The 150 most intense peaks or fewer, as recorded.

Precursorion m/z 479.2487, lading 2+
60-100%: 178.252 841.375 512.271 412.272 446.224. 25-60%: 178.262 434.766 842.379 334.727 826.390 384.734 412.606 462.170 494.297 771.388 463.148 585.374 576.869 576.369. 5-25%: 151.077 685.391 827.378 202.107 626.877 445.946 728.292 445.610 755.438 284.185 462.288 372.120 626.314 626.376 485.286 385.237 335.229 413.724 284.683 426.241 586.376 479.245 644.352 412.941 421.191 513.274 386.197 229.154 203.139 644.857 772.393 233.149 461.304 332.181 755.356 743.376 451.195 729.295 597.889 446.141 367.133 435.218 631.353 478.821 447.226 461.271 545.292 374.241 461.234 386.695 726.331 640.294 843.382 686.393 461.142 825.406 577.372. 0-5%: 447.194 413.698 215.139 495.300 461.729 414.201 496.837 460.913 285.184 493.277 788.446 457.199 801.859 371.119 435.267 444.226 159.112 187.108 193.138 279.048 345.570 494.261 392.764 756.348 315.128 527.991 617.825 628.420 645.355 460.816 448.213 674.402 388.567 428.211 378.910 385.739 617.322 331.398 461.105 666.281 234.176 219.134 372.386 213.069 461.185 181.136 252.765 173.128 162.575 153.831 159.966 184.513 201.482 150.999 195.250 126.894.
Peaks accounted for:
- 203.14: y2 +AI
- 332.18: y3 +E
- 446.22: y4 +N
- 545.29: y5 +V
- 771.39: y7 +PE
- 187.11: b2 +SV
- 512.27: b5 +PEV
- 626.31: b6 +N
- 755.36: b7 +E
- 826.39: b8 +A
- 428.21: y4-H2O
- 494.26: b5-H2O
- 159.11: a2
- 479.25: precursor^2
- 447.23: y4 13C
- 513.27: b5 13C
- 772.39: y7 13C
Best hit: SVPEVNEAI
P(correct): 99%
Alternatives: none close
Theoretical neutral mass: 956.4815 Da
Backbone bonds with an ion: 6 of 8
Source protein: Ral GTPase-activating protein subunit alpha-2 (RALGAPA2, Q2PPJ7)

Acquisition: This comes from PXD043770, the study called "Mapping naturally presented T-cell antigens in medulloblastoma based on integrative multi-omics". Sampled organism(s): Homo sapiens. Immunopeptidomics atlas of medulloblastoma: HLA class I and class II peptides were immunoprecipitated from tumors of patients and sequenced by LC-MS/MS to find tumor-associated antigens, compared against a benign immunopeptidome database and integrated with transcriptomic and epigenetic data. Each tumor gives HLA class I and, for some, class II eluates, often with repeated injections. Conditions of this sample: material: brain tumor tissue; clinical group: medulloblastoma; extract: HLA class I immunoprecipitation (W6/32). The analysis was done without digesting the sample with a protease. Which instrument and fragmentation? Orbitrap Fusion Lumos and CID.